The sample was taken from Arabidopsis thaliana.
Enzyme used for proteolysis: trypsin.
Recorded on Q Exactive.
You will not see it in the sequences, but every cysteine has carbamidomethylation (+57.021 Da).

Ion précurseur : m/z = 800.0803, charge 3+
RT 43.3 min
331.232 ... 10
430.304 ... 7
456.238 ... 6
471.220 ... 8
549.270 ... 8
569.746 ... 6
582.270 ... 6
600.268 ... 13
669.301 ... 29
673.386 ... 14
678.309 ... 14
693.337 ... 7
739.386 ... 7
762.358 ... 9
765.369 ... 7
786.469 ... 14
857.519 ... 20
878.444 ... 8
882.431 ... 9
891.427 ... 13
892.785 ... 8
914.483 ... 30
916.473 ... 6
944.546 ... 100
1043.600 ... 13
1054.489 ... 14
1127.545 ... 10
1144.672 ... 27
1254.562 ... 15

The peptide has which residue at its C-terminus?
Lysine, i.e. K.

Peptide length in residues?
A total of 22 residues.

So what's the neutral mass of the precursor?
Using (m/z − 1.00728) × 3, the mass is 2397.219 Da.

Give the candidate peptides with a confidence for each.
SPSQAEKYYAETVSALNEVLAK (99%)

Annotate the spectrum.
{"y3": 331.232, "y4": 430.304, "b5": 471.220, "b6": 600.268, "b12-H2O^2": 669.301, "y6": 673.386, "b12^2": 678.309, "b14-H2O^2": 762.358, "y7": 786.469, "y8": 857.519, "b8": 891.427, "y9": 944.546, "y10": 1043.600, "b9": 1054.489, "y11": 1144.672, "b11": 1254.562}

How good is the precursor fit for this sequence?
The expected m/z is 800.0761, making the error +5.3 ppm.

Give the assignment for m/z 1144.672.
It is y11 at m/z 1144.672: the last 11 residues (TVSALNEVLAK), charge 1+.

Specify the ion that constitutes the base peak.
That peak, m/z 944.546, is y9: the last 9 residues (SALNEVLAK), charge 1+.